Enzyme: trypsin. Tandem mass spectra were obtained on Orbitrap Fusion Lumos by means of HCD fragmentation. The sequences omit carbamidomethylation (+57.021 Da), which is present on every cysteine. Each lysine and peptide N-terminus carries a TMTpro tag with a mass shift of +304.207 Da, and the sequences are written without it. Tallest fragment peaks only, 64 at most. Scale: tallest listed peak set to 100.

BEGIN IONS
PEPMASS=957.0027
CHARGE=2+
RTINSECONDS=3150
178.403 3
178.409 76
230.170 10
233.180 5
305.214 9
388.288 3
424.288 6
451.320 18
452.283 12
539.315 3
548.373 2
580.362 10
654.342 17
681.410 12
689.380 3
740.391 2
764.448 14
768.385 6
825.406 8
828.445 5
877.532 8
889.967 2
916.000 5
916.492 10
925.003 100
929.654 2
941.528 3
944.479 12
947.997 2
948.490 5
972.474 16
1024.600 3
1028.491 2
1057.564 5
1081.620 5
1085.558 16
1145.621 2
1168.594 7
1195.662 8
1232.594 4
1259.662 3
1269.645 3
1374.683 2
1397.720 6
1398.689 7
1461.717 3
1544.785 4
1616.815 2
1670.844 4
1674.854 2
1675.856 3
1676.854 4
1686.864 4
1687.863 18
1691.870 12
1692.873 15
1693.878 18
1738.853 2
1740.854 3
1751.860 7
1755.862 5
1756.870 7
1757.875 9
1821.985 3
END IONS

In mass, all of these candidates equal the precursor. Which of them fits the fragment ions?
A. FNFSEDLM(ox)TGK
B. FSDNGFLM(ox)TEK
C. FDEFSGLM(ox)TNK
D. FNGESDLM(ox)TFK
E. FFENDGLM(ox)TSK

B, i.e. FSDNGFLM(ox)TEK. Matched b and y ions per candidate: 3 for A, 17 for B, 3 for C, 3 for D and 3 for E.

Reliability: confident, 99%
What each peak is:
mz,ion
925.003,parent-CH4SO++
451.320,y1+
654.342,b3+
972.474,b6+
1085.558,b7+
764.448,y4-CH4SO+
452.283,b1+
944.479,a6+
681.410,y3+
580.362,y2+
305.214,tag ion
825.406,b5+
1195.662,y8-CH4SO+
877.532,y5-CH4SO+
1398.689,b10-CH4SO+
1168.594,b8-CH4SO+
768.385,b4+
424.288,a1+
1397.720,y10-CH4SO+
1081.620,y7-CH4SO+
948.490,parent-NH3++
1057.564,a7+
828.445,y4+
1232.594,b8+
941.528,y5+
1461.717,y10+
1259.662,y8+
539.315,b2+
1269.645,b9-CH4SO+
1024.600,y6-CH4SO+
947.997,parent-H2O++
1145.621,y7+
740.391,a4+
1374.683,y9+